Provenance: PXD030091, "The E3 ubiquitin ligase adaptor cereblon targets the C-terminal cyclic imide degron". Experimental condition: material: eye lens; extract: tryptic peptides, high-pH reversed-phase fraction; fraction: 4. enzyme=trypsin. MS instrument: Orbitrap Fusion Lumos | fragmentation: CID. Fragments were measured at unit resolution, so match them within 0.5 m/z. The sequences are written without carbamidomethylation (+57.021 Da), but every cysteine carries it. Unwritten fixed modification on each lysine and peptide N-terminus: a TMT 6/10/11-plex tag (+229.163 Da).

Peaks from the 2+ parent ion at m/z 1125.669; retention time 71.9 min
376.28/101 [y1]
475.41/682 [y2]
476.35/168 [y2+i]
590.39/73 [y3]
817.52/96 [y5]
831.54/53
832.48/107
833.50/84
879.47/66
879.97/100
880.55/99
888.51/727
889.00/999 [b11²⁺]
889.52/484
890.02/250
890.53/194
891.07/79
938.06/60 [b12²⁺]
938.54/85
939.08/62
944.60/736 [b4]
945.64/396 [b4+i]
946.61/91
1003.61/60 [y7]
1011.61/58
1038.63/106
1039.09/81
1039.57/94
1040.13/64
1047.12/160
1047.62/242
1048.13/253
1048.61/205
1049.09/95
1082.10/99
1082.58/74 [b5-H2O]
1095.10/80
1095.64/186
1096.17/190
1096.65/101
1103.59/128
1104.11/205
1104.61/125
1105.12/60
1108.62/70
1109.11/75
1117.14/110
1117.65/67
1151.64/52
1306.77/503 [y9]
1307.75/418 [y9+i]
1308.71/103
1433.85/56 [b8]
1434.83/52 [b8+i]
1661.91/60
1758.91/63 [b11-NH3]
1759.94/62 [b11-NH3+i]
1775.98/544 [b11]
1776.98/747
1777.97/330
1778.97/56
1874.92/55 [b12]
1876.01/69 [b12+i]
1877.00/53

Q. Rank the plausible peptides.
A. LEKDRFSVNLDVK 0.99